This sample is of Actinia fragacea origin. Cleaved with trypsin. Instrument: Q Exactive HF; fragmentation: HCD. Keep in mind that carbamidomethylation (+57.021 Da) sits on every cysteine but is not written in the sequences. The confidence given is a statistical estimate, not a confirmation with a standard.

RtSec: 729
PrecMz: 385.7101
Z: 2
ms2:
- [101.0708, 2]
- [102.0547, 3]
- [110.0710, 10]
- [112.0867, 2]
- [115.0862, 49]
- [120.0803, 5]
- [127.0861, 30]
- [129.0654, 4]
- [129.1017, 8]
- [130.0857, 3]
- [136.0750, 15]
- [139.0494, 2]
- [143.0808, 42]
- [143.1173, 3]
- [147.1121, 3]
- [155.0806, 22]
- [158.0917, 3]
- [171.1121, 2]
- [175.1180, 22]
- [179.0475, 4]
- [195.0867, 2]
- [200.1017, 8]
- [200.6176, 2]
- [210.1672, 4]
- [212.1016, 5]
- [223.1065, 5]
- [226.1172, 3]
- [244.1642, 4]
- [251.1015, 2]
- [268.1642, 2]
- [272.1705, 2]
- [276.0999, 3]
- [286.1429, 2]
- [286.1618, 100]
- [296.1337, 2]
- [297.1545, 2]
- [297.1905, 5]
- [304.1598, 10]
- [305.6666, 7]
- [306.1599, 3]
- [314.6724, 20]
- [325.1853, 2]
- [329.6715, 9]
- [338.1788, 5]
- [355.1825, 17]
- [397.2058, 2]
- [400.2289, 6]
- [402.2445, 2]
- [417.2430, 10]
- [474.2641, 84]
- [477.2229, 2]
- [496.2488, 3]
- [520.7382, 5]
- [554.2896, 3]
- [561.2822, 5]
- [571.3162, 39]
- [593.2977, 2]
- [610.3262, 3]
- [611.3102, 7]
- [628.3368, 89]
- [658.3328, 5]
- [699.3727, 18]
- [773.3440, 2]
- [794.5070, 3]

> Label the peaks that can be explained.
101.0708 int. AG-CO | 102.0547 imm E | 112.0867 imm R-NH3 | 115.0862 a(2) | 127.0861 int. GP-CO | 129.0654 int. AG | 143.0808 b(2) | 143.1173 int. GL-CO | 155.0806 int. GP | 158.0917 y(1)-NH3 | 171.1121 int. GL | 175.1180 y(1) | 200.1017 b(3) | 212.1016 int. GPG | 226.1172 int. AGP | 268.1642 int. PGL | 286.1618 y(5)++ | 297.1545 b(4) | 304.1598 y(2) | 305.6666 y(6)-H2O++ | 306.1599 y(6)-NH3++ | 314.6724 y(6)++ | 325.1853 int. GPGL | 397.2058 int. PGLE | 417.2430 y(3) | 474.2641 y(4) | 554.2896 y(5)-NH3 | 571.3162 y(5) | 610.3262 y(6)-H2O | 611.3102 y(6)-NH3 | 628.3368 y(6) | 699.3727 y(7)

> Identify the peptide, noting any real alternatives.
AAGPGLER [very strong]

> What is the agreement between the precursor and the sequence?
Taking 385.7114 as the calculated m/z, the error equals -3.4 ppm.